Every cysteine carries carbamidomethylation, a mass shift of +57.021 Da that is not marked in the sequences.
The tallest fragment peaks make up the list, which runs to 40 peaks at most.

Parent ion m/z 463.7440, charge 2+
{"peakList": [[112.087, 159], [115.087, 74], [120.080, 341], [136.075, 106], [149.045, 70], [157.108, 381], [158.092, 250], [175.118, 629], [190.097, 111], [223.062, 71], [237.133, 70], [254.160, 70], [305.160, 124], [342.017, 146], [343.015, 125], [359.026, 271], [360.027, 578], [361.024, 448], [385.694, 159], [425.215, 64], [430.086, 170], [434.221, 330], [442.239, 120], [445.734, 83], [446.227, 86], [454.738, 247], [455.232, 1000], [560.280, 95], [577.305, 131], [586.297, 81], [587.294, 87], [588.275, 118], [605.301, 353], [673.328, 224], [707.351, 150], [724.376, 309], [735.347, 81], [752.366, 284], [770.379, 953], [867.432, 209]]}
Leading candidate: RPSTYFR (99%)
Bond coverage: 6 of 6
Species: Homo sapiens
Neutral mass: 925.473 Da
Order not shown by the fragments: none
Labelled peaks: y1 175.118; y4 586.297; y5 673.328; y6 770.379; y6++ 385.694; b2 254.160; b4 442.239; b5 605.301; b6 752.366; y1-H2O 157.108; y1-NH3 158.092; y2-NH3 305.160; b2-NH3 237.133; b4-NH3 425.215; b5-H2O 587.294; b5-NH3 588.275; b6-NH3 735.347; a5 577.305; a6 724.376; prec-H2O++ 454.738; prec-NH3++ 455.232; imm(R-NH3) 112.087; imm(F) 120.080; imm(Y) 136.075

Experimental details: The sample is from Homo sapiens. Fragmentation type: HCD.